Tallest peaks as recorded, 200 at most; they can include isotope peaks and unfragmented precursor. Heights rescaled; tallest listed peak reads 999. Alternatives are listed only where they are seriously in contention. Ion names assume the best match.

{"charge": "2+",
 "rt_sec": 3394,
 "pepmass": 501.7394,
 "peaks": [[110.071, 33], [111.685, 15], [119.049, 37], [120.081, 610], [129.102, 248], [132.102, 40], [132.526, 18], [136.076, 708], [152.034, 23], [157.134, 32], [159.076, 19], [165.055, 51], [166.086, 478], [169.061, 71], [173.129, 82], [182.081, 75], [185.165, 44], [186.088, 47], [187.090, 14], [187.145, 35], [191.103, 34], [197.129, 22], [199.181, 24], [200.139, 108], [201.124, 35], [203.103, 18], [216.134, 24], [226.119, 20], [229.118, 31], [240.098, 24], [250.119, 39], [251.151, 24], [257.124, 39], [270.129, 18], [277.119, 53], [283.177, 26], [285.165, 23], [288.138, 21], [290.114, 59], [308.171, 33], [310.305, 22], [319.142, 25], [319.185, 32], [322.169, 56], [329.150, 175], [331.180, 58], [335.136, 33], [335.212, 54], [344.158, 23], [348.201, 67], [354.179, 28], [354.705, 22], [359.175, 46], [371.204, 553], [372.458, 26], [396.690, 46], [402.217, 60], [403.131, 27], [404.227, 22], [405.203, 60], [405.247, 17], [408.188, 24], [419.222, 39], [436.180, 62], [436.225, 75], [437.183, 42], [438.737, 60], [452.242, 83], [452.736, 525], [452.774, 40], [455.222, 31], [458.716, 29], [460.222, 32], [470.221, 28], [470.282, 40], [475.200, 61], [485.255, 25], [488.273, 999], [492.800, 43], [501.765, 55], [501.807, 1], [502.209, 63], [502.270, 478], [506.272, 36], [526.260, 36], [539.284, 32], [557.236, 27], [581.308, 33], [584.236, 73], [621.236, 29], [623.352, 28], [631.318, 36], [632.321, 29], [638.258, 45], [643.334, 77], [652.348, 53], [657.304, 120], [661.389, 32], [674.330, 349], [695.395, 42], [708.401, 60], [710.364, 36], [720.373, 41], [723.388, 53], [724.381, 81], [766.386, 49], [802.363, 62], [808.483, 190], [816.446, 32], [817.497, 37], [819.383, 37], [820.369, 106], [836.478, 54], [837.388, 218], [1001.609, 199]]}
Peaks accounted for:
* 120.081 = imm(F)
* 136.076 = imm(Y)
* 166.086 = y1
* 200.139 = b2
* 329.150 = y2
* 331.180 = b3
* 335.136 = GNY internal
* 344.158 = ATGN internal
* 402.217 = b4
* 436.180 = TGNY internal
* 485.255 = b5-H2O
* 584.236 = y5-NH3
* 657.304 = b7-NH3
* 674.330 = b7
* 819.383 = b8-H2O
* 820.369 = b8-NH3
* 837.388 = b8
Plausible peptides:
1) AKMATGNYF | 0.98
Modifications: none | Calculated monoisotopic mass: 1001.4641 Da | Taxon: Homo sapiens | Precursor neutral mass: 1001.464 Da

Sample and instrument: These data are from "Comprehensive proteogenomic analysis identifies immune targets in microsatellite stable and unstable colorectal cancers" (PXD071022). The sample originates from Homo sapiens. Recorded for this sample: material: primary tumor tissue (colon); clinical group: colorectal adenocarcinoma; extract: HLA class I peptides (W6/32 immunoprecipitation). Data were acquired on peptides that had not been treated with a protease. These spectra were measured on Orbitrap Ascend.